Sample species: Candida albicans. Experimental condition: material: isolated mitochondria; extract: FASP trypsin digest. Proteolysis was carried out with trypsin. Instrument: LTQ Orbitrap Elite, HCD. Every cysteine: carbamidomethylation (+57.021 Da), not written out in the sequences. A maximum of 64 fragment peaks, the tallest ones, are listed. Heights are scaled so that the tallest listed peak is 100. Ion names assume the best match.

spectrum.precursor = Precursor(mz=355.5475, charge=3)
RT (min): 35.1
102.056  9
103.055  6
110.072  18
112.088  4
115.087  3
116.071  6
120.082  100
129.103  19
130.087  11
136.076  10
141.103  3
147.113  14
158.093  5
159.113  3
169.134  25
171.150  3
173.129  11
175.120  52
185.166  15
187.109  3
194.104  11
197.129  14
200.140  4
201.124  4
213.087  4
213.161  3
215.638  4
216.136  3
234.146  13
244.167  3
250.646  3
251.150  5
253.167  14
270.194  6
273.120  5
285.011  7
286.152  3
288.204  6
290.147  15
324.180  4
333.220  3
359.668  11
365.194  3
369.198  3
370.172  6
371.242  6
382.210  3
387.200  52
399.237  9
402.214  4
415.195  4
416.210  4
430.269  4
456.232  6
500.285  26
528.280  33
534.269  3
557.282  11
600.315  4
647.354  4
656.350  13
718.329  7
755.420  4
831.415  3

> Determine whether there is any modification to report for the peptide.
None.

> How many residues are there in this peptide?
Residues: 10.

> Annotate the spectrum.
y1+ +R	175.120
y3+ +GH	369.198
y4+ +S	456.232
y5+ +T	557.282
y6+ +V	656.350
y7+ +V	755.420
b2+ +LV	213.161
y1-NH3+	158.093
a2+	185.166
imm(H)	110.072
imm(R-NH3)	112.088

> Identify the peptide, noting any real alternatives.
1. LVPVVTSGHR (secure)

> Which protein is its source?
3-isopropylmalate dehydratase (LEU1, A0A1D8PRP8), residues 678 to 687.